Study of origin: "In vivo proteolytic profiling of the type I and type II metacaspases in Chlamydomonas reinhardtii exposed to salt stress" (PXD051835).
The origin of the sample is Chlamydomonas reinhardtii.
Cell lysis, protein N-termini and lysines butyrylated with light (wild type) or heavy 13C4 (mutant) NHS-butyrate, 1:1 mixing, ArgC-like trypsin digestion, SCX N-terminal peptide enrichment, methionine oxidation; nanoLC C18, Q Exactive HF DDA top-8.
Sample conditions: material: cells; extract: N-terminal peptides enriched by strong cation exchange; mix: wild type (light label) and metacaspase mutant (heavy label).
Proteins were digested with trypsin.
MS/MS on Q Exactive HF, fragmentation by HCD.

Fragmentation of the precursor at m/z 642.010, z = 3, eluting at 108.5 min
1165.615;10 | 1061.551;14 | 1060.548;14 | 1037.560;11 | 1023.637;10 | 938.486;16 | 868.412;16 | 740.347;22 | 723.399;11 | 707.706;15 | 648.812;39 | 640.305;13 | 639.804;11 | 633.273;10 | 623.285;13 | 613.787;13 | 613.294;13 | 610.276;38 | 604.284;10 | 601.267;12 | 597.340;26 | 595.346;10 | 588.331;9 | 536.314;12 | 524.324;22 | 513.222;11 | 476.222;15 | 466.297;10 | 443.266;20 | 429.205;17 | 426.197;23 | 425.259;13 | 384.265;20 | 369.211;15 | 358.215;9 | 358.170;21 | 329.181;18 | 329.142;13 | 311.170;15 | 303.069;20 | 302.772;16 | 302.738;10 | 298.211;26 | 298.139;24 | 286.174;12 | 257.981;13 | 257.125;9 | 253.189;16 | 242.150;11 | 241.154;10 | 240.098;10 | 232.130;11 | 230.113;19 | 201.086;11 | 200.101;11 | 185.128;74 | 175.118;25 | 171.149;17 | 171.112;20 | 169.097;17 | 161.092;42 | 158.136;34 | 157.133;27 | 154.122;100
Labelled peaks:
- 161.09: y2 +AA
- 232.13: y3 +A
- 185.13: b2 +LA
- 298.21: b3 +L
- 466.30: b5 +PA
- 595.35: b6 +E
- 723.40: b7 +Q
- 938.49: b9 +SQ
- 1037.56: b10 +V
- 1165.62: b11 +Q
- 157.13: a2
- 242.15: AVA internal
- 298.14: PAE internal
- 311.17: VQT-H2O internal
- 329.14: AEQ internal
- 329.18: VQT internal
- 358.17: QTQ internal
- 426.20: PAEQ internal
- 429.21: TQQA internal
Leading candidate: LALPAEQSQVQTQQAVAAA
Confidence in the match: confident, 99%
Modifications: none
Chemical formula: C82H138N24O29
Calculated mass: 1923.0062 Da
Share of listed intensity explained: 33%
Cleavages seen: 10 of 18
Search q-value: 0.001
Source protein: Methionyl-tRNA formyltransferase, mitochondrial (CHLRE_12g560550v5, A0A2K3D5I7)
Residues: 381-399
Measured neutral mass: 1923.008 Da